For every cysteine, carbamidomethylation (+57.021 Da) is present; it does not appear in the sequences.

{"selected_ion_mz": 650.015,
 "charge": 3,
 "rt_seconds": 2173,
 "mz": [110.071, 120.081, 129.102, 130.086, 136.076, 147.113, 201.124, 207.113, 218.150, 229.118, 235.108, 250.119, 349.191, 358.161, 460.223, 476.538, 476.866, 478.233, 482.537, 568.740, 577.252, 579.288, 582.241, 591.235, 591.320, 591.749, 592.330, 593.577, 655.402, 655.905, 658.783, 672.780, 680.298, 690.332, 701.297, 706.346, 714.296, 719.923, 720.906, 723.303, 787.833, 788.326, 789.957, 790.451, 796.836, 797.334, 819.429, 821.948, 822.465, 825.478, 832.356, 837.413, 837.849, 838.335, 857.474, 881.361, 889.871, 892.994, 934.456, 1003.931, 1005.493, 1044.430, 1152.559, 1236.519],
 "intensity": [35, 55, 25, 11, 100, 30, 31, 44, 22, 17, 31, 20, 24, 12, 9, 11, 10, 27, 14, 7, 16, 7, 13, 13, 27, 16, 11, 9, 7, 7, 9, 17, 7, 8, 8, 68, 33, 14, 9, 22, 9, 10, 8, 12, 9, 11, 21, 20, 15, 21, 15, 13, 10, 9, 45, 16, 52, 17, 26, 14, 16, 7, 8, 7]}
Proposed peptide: YAAGM[Oxidation]ESLRPQVQQLLK - fairly high, 90%
Modified residues: oxidation on M5; Matched intensity: 29%; Cleavages seen: 6 of 16; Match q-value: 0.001; Residues whose order the peaks leave open: G4-M5, S7-L16
Annotation:
129.102  y1-H2O
130.086  y1-NH3
136.076  Y immonium
147.113  y1
207.113  a2
235.108  b2
655.402  y11²⁺
655.905  y11²⁺ iso1
719.923  y12²⁺
789.957  y14-CH4SO²⁺
821.948  y14²⁺
857.474  y15²⁺
892.994  y16²⁺
Probably mixed in: NYQHHNYSHYTFADLDLEMAK (4+), giving y2 218.150, y3 349.191, y4 478.233, y5 591.320, y6 706.346, y7 819.429, y8 934.456, y9 1005.493, b8 1044.430, y10 1152.559

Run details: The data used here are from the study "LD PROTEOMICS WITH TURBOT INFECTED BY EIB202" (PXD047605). The biological material was derived from Scophthalmus maximus. Sample conditions: material: liver lipid droplets; time: 48 hours post-injection; treatment: PBS injection (control). Proteins were digested with trypsin. Mass spectrometer Q Exactive HF, fragmentation HCD.